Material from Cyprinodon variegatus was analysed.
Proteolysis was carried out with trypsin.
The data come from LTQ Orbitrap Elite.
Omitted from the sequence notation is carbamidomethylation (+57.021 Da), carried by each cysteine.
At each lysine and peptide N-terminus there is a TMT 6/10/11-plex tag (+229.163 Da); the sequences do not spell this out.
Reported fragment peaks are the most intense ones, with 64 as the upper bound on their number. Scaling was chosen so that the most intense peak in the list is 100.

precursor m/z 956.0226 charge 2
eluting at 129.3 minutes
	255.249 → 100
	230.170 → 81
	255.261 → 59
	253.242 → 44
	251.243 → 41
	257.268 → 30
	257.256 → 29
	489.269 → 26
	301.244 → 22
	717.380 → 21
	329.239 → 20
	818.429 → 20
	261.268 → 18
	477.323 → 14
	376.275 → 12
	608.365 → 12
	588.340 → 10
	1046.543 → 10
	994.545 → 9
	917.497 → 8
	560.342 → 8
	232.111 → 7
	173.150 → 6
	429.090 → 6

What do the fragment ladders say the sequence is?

For the precursor at m/z 956.0226 in charge state 2+, the neutral mass is 1910.031 Da.

y-ion ladder, read starting at the C-terminus, from H2O plus a proton (19.018):
y1 376.275: +357.257 = K(+229.16)
y2 477.323: +101.048 = T
y3 608.365: +131.042 = M
y ion 994.545: +386.180 = residues not identified by this step
Delta mass, final y ion to intact peptide (MH+): 916.49 = residues not identified by this step

The b-ion series, read from the N-terminus, with a start of 1.007 (one proton):
b1 329.239: +328.232 = V with the terminal +229.16
b2 489.269: +160.030 = C(+57.02)
b3 588.340: +99.071 = V
b4 717.380: +129.040 = E
b5 818.429: +101.049 = T
b6 917.497: +99.068 = V
b7 1046.543: +129.046 = E

From b 1046.543, y 608.365 and the neutral mass: 257.14 = a gap (could be R + T, in either order)

Reading, N- to C-terminus: VCVETVE<gap 257.14>MTK (unresolved stretches are given as masses).

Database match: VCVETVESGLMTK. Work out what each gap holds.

257.14 Da is SGL, whose residues add up to 257.138.
Total: 1910.026 Da calculated, 1910.031 Da from the precursor.

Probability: 0.99
Fragment matches: [(376.275, "y1"), (477.323, "y2"), (608.365, "y3"), (994.545, "y7"), (329.239, "b1"), (489.269, "b2"), (588.340, "b3"), (717.380, "b4"), (818.429, "b5"), (917.497, "b6"), (1046.543, "b7"), (301.244, "a1"), (560.342, "a3"), (230.170, "whole tag")]